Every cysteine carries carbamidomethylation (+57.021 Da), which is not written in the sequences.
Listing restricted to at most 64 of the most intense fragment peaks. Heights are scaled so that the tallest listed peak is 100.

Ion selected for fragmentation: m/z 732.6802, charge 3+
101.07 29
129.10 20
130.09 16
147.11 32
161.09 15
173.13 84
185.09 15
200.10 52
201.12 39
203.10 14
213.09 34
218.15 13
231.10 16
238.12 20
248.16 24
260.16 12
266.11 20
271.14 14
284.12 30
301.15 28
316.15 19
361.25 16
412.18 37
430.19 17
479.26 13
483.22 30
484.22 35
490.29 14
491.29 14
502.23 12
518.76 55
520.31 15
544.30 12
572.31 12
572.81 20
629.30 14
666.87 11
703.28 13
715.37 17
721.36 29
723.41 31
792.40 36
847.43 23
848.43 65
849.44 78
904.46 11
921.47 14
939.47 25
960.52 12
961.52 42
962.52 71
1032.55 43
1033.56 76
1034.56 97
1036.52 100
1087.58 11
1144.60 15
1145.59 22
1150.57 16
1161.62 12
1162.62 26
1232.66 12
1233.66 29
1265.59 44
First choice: NNAQFENSEQIQSDAPYLK
How sure: fairly high
Theoretical neutral mass: 2195.0131 Da; Intensity explained: 17%; Bonds covered: 5 of 18; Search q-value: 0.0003
Matched peaks:
147.11,y1
520.31,y4
921.47,y8
1034.56,y9
1162.62,y10
129.10,y1-H2O
130.09,y1-NH3
904.46,y8-NH3
1144.60,y10-H2O
1145.59,y10-NH3
572.81,y10-H2O++
101.07,imm Q

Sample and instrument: Protease for the digest: trypsin. Frag. method: HCD.